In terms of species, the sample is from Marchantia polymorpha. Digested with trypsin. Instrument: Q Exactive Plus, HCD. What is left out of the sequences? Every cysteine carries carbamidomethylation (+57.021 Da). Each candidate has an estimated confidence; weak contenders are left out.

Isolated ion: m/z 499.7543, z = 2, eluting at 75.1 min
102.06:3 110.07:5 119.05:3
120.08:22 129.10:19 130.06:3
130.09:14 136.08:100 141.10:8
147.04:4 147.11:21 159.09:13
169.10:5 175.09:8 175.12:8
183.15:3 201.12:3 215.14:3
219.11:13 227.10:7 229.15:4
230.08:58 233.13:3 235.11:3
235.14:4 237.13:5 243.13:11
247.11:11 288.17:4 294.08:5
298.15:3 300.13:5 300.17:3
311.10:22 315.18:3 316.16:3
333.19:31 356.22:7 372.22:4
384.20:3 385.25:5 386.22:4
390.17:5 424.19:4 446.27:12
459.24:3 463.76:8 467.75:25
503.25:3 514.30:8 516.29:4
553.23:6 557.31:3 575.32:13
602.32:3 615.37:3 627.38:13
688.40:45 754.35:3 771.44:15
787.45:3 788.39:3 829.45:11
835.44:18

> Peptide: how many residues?
The peptide is 7 residues long.

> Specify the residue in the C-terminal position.
Lysine (K)

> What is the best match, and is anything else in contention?
YM(ox)IEIWK
Posterior probability: 99%

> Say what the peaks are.
imm. Y (136.08); y5+ (688.40); y2+ (333.19); prec-CH4SO++ (467.75); b2+ (311.10); y1+ (147.11); y1-H2O+ (129.10); y6+ (835.44); y6-CH4SO+ (771.44); y1-NH3+ (130.09); imm. W (159.09); y4+ (575.32); y3+ (446.27); b2-CH4SO+ (247.11); int(IE) (243.13); int(IEI) (356.22); b4+ (553.23); int(M(ox)IE) (390.17); b3+ (424.19); y2-NH3+ (316.16); int(M(ox)IEI) (503.25); b5-CH4SO+ (602.32); imm. E (102.06); int(IE-CO) (215.14); int(IW) (300.17); b6-CH4SO+ (788.39); y4-H2O+ (557.31); y2-H2O+ (315.18)

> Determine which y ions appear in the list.
y1, y2, y3, y4, y5 and y6.